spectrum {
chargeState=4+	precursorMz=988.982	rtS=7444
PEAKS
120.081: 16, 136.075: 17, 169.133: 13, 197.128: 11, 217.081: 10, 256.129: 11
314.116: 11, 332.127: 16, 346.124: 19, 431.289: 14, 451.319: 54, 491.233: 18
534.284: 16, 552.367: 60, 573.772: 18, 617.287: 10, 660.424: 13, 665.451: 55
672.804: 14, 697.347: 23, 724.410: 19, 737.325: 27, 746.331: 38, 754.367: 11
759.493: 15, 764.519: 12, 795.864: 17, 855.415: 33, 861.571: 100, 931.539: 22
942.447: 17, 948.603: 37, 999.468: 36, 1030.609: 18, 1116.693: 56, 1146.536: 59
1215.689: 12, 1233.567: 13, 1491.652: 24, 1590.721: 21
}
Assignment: (+304.21)-NDYGTSGFSEEVLYYTSGC(+57.02)APSM(+15.99)PASPVLTK(+304.21), probability 99%
Modified residues: a TMTpro tag on the N-terminus, carbamidomethylation on C19, oxidation on M23 and a TMTpro tag on K31 | Elemental formula: C162[13C]14H268N36[15N]4O58S2 | Monoisotopic mass: 3951.9044 Da | Cleavages seen: 18 of 30 | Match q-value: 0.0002 | Taxon: Homo sapiens | Neutral mass: 3951.899 Da
Ions assigned: imm F at 120.081, imm Y at 136.075, int PV-CO at 169.133, int PV at 197.128, int SE at 217.081, int APS at 256.129, int PSM(+15.99)-H2O at 314.116, int PSM(+15.99) at 332.127, int SEE at 346.124, y(5)^2 at 431.289, y(1) at 451.319, b(2) at 534.284, y(2) at 552.367, y(3) at 665.451, b(3) at 697.347, y(11)^2 at 724.410, b(4) at 754.367, y(4) at 764.519, b(5) at 855.415, y(5) at 861.571, b(6) at 942.447, y(6) at 948.603, b(7) at 999.468, y(8) at 1116.693, b(8) at 1146.536, b(9) at 1233.567, b(11) at 1491.652, b(12) at 1590.721

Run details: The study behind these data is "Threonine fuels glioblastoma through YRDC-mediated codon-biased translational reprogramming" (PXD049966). Organism(s): Homo sapiens. Conditions of this sample: strain: GSC456; material: glioblastoma stem cells; health: glioblastoma; fraction: 04. Protein cleavage by trypsin. These are HCD spectra acquired on Orbitrap Fusion Lumos.